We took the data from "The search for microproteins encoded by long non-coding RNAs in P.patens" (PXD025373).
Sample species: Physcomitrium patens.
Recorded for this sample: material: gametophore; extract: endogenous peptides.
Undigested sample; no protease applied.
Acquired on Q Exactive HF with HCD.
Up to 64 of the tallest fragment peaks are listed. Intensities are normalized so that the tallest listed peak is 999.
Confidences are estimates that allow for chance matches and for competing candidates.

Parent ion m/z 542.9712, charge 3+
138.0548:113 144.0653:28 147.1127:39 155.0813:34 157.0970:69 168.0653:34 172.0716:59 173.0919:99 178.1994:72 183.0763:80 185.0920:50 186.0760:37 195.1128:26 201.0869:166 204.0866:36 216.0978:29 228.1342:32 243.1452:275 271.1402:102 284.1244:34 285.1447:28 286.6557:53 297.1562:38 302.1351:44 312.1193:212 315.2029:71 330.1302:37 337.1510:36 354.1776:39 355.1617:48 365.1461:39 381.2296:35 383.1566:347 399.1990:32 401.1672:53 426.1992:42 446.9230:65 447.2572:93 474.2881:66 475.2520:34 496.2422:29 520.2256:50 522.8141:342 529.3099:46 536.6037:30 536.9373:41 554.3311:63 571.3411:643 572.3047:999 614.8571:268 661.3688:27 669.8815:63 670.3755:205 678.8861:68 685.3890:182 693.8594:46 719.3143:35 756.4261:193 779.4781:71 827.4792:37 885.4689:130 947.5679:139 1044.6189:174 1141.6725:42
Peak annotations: y1 +K 147.1127; y3 +PA 315.2029; y6 +PAA 554.3311; y8 +PK 779.4781; y10 +PA 947.5679; y10^2 474.2881; y11 +P 1044.6189; y11^2 522.8141; y12 +P 1141.6725; y12^2 571.3411; y13^2 +S 614.8571; y14^2 +Q 678.8861; b3 +GGG 172.0716; b4 +V 271.1402; b5 +Q 399.1990; y14-18^2 669.8815; y14-17^2 670.3755; a4 243.1452
Peptide: GGGVQSPPPAPKPAAPAK 99%
PTMs: none
Intensity explained: 40%
Precursor neutral mass: 1625.892 Da